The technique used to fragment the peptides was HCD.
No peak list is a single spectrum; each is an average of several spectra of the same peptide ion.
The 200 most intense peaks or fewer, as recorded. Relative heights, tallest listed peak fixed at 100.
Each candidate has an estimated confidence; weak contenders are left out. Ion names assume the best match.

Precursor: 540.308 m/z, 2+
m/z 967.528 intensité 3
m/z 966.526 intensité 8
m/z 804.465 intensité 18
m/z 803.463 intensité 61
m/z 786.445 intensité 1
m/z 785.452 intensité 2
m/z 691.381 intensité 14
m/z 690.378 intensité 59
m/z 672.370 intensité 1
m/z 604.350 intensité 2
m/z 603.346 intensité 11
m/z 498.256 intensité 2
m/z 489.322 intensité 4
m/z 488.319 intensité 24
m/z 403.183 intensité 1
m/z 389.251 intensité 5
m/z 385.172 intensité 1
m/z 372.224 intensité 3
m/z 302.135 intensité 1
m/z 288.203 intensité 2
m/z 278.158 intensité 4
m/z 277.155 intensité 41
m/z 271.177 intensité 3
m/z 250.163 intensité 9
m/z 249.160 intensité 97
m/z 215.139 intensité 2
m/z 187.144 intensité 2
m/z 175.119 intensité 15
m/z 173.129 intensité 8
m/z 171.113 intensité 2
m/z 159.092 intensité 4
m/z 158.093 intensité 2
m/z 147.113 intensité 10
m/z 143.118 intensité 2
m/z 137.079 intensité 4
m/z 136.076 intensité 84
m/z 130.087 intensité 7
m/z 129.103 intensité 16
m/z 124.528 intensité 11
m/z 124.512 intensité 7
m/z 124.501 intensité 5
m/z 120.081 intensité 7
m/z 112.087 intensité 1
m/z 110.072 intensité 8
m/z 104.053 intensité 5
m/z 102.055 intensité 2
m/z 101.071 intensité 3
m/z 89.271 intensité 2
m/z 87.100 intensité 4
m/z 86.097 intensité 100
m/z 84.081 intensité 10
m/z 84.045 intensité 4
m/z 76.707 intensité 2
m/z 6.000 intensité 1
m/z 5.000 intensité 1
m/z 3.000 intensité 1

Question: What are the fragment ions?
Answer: 175.119 (y(1)); 288.203 (y(2)); 389.251 (y(3)); 488.319 (y(4)); 603.346 (y(5)); 690.378 (y(6)); 803.463 (y(7)); 966.526 (y(8)); 277.155 (b(2)); 158.093 (y(1)-NH3); 271.177 (y(2)-NH3); 672.370 (y(6)-H2O); 785.452 (y(7)-H2O); 372.224 (b(3)-H2O); 249.160 (a(2)); 187.144 (TL-CO internal); 215.139 (TL internal); 302.135 (SDV internal); 403.183 (SDVT internal); 86.097 (Imm-L/I); 112.087 (Imm-R-NH3); 136.076 (Imm-Y); 87.100 (Imm-L/I M+1); 137.079 (Imm-Y M+1); 250.163 (a(2) M+1); 278.158 (b(2) M+1); 489.322 (y(4) M+1); 604.350 (y(5) M+1); 691.381 (y(6) M+1); 786.445 (y(7)-H2O M+1); 804.465 (y(7) M+1); 967.528 (y(8) M+1)

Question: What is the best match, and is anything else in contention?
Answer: LYISDVTLR (confidence 99%)